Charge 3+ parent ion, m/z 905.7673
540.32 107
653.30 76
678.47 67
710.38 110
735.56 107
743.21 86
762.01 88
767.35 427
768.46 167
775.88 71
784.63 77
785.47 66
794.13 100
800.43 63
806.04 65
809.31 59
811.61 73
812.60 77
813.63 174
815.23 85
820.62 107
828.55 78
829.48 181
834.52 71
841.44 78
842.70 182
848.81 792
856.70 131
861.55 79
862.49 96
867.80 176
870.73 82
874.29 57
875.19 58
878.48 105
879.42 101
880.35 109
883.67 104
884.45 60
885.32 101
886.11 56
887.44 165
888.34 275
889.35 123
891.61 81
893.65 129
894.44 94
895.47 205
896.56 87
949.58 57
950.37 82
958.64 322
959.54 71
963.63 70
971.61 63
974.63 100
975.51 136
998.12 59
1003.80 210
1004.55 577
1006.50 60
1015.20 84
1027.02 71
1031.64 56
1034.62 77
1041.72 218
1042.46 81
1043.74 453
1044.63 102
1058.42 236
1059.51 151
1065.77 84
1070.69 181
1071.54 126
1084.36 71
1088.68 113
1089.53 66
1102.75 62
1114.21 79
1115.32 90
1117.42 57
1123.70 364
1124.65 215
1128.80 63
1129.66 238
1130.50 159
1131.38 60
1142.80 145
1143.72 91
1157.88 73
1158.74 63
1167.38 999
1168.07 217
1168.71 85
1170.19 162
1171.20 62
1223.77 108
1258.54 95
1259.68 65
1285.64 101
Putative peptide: N(deam)GPISC(cam)GIDATEKLEAYQGGIYTEK
Chance of being right: 0.90
Modifications: deamidation on N1 and carbamidomethylation on C6; Chemical formula: C117H183N29O43S; Monoisotopic mass: 2714.2745 Da; Share of listed intensity explained: 45%; Cleavages seen: 17 of 24; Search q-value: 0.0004; Neutral mass: 2714.280 Da
Annotation: y4 (540.32) | y5 (653.30) | y6 (710.38) | y7 (767.35) | y7 isotope (768.46) | b15++ (794.13) | b8 (800.43) | y14++ (815.23) | b16++ (829.48) | y23+++ (848.81) | y8 (895.47) | y8 isotope (896.56) | y17++ (958.64) | b19++ (1003.80) | y18++ (1015.20) | y19++ (1043.74) | y9 (1058.42) | y9 isotope (1059.51) | b21++ (1088.68) | y20++ (1123.70) | y10 (1129.66) | y10 isotope (1130.50) | y21++ (1167.38) | b22++ (1170.19) | y22++ (1223.77) | y11 (1258.54) | y11 isotope (1259.68)

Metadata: Organism(s): Magallana gigas. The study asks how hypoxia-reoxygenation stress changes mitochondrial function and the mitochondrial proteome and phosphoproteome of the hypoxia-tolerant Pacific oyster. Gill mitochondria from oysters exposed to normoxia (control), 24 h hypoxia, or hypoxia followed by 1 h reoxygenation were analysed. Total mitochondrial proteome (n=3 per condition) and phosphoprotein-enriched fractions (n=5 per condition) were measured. The sample: material: gill mitochondria; extract: phosphoprotein-enriched mitochondrial proteins. Digest: trypsin. Fragments were measured at unit resolution, so match them within 0.5 m/z.